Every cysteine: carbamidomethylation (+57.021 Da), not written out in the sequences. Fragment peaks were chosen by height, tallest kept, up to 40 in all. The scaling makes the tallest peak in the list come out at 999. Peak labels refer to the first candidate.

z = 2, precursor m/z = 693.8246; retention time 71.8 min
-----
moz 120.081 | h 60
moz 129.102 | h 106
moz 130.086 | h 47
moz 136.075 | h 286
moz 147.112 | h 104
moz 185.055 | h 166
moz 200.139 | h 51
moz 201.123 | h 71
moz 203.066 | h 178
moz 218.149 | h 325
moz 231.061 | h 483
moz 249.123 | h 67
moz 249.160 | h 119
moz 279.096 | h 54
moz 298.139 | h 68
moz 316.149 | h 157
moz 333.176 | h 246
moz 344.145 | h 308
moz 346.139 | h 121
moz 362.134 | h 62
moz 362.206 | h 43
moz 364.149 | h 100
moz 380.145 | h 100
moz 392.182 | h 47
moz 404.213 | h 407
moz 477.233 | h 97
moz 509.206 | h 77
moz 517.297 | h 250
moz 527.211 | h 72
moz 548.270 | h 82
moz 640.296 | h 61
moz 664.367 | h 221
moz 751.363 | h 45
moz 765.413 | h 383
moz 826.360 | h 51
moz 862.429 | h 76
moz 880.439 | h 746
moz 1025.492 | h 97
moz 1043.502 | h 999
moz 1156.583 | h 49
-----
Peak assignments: y1 +K (147.112); y2 +A (218.149); y3 +D (333.176); y4 +A (404.213); y5 +I (517.297); y6 +F (664.367); y7 +T (765.413); y8 +D (880.439); y9 +Y (1043.502); y10 +I (1156.583); b2 +DD (231.061); b3 +I (344.145); y1-H2O (129.102); y1-NH3 (130.086); y2-H2O (200.139); y2-NH3 (201.123); y8-H2O (862.429); y9-H2O (1025.492); a2 (203.066); a3 (316.149); internal TF (249.123); internal YD (279.096); internal DTF-H2O (346.139); internal YDT-H2O (362.134); internal TFI (362.206); internal DTF (364.149); internal YDT (380.145); internal DIY (392.182); internal DTFI (477.233); internal YDTF (527.211); imm F (120.081); imm Y (136.075)
Proposed sequence: DDIYDTFIADAK, confident, 99%
Calculated monoisotopic mass: 1385.6351 Da | Error: -0.3 ppm | Matched intensity: 91% | Cleavages seen: 10 of 11 | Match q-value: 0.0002 | Organism: Segatella baroniae

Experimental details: Source species: Segatella baroniae B14. The sample: strain: B14; material: cells; medium: M2-B. The peptides result from digestion with trypsin. Measured on Q Exactive HF (HCD).